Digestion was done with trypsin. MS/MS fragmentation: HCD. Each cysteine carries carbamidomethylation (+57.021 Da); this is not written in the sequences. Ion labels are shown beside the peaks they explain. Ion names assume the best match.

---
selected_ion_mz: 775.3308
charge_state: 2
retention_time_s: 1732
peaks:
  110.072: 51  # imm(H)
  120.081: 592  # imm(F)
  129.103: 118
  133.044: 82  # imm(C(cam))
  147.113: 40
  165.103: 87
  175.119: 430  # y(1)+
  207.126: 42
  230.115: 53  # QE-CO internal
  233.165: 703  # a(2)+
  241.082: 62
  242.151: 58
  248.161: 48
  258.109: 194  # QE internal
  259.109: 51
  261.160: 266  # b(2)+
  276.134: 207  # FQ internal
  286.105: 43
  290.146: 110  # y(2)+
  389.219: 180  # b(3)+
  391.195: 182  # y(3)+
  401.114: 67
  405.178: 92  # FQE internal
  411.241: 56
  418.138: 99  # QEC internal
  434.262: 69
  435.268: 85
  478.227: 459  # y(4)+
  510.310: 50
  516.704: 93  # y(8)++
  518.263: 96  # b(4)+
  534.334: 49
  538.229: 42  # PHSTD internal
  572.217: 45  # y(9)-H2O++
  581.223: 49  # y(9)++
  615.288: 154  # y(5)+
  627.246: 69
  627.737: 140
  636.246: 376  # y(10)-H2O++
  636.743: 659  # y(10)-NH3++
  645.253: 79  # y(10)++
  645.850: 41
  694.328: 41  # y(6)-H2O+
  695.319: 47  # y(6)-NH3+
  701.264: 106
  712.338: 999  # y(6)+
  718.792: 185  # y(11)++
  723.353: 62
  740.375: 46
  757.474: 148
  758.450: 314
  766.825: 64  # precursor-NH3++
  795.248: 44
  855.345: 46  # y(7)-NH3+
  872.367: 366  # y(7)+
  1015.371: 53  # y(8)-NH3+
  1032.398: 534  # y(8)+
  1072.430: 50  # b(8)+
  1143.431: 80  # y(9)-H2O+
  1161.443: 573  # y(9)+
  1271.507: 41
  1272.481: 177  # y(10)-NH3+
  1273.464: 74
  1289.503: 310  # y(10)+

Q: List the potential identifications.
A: LFQECCPHSTDR
Estimated confidence: 99%

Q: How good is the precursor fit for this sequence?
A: The deviation from the calculated m/z of 775.3298 is +1.4 ppm.